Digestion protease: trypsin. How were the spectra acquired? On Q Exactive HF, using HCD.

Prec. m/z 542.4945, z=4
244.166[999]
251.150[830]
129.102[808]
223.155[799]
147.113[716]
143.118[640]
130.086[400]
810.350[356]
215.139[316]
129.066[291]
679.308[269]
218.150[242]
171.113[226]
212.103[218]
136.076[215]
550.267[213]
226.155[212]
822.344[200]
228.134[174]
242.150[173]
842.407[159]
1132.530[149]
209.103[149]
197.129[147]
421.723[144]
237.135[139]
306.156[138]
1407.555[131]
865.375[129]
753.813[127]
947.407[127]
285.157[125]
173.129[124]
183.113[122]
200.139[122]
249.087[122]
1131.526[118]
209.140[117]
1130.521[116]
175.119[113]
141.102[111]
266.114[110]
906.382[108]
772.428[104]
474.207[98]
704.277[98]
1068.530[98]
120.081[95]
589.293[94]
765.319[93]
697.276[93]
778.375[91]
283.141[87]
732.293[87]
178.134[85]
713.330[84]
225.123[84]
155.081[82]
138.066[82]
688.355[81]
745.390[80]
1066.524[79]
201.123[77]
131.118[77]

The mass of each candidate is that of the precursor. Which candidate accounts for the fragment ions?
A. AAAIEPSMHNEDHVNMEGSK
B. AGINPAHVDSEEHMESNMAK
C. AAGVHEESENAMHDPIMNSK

Choose B, AGINPAHVDSEEHMESNMAK.

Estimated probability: 0.99
Annotated peaks:
147.113	y(1)
218.150	y(2)
550.267	y(5)
679.308	y(6)
810.350	y(7)
947.407	y(8)
474.207	y(8)++
1407.555	y(12)
704.277	y(12)++
753.813	y(13)++
822.344	y(14)++
906.382	y(16)++
129.066	b(2)
242.150	b(3)
129.102	y(1)-H2O
130.086	y(1)-NH3
200.139	y(2)-H2O
201.123	y(2)-NH3
283.141	NPA internal
285.157	GIN internal
306.156	PAH internal